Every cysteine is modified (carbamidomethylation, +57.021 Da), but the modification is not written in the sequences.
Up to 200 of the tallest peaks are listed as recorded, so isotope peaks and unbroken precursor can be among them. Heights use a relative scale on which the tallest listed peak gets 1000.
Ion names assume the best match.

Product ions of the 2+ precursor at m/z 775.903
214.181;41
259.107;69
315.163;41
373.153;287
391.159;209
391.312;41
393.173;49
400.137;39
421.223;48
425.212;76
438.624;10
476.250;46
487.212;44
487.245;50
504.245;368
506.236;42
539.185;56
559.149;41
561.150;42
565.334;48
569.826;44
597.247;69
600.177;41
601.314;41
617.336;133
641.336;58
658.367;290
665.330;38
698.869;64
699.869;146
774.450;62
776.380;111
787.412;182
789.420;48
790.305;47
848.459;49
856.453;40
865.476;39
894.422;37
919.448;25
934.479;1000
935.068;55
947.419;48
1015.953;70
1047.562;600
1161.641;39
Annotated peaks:
y5: 658.367
y6: 787.412
y7: 934.479
y8: 1047.562
b3: 391.159
b4: 504.245
y5-NH3: 641.336
b2-H2O: 259.107
b3-H2O: 373.153
a4: 476.250
Peptide: (+42.01)-FSNLIFEPLWSR
Confidence in the match: tentative, 40%
Measured neutral mass: 1549.791 Da

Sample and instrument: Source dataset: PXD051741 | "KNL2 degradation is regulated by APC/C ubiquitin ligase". The analysed material came from Arabidopsis thaliana. Recorded for this sample: extract: IgG bead affinity purification, in-gel tryptic digest. Cleavage enzyme: trypsin. The data come from maXis.